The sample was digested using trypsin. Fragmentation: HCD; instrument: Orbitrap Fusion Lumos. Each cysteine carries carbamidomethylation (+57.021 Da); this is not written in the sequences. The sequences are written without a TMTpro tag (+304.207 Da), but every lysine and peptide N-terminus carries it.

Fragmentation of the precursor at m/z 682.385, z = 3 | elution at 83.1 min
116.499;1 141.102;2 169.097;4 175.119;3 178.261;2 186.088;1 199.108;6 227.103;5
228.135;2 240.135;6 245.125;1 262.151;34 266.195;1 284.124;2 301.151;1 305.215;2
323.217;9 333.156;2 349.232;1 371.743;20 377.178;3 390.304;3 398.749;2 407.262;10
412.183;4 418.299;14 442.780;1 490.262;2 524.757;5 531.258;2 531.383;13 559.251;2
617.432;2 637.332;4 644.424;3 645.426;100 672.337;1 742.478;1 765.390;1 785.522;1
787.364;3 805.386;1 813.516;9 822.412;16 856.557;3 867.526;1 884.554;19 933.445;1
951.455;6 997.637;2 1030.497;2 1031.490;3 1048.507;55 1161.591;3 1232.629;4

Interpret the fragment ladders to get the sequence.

Charge 3+ and m/z 682.385 put the neutral mass of the precursor at 2044.133 Da.

Reading from the C-terminal end, the y series starts at water plus a proton (19.018):
y1 175.119: +156.101 = R
y2 262.151: +87.032 = S
y3 377.178: +115.027 = D
y4 490.262: +113.084 = L/I
y5 637.332: +147.070 = F
y6 765.390: +128.058 = Q
y7 822.412: +57.022 = G
y8 951.455: +129.043 = E
y9 1048.507: +97.052 = P
y10 1161.591: +113.084 = L/I
y11 1232.629: +71.038 = A
Gap between the last y ion and the whole peptide (MH+): 812.51 = an open gap

For the b series, read from the N-terminus and start from a proton (1.007):
b1 418.299: +417.292 = L/I with the terminal +304.21
b2 531.383: +113.084 = L/I
b3 645.426: +114.043 = N
b4 742.478: +97.052 = P
b5 813.516: +71.038 = A
b6 884.554: +71.038 = A
b7 997.637: +113.083 = L/I

Result: ILNPAAIPEGQFIDSR, 2044.128 Da (calculated). The mass differences alone cannot distinguish L from I.

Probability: 0.99
Peak identities:
141.102 internal PA-28
169.097 internal PA
175.119 y1
186.088 internal GQ
199.108 internal PE-28
227.103 internal PE
228.135 internal LN
240.135 internal PAA
245.125 y2-17
262.151 y2
284.124 internal PEG
305.215 tag ion
333.156 internal GQF
377.178 y3
390.304 a1
412.183 internal PEGQ
418.299 b1
490.262 y4
524.757 y9^2+
531.383 b2
559.251 internal PEGQF
617.432 a3
637.332 y5
645.426 b3
672.337 internal PEGQFI
742.478 b4
765.390 y6
785.522 a5
805.386 y7-17
813.516 b5
822.412 y7
856.557 a6
867.526 b6-17
884.554 b6
933.445 y8-18
951.455 y8
997.637 b7
1030.497 y9-18
1031.490 y9-17
1048.507 y9
1161.591 y10
1232.629 y11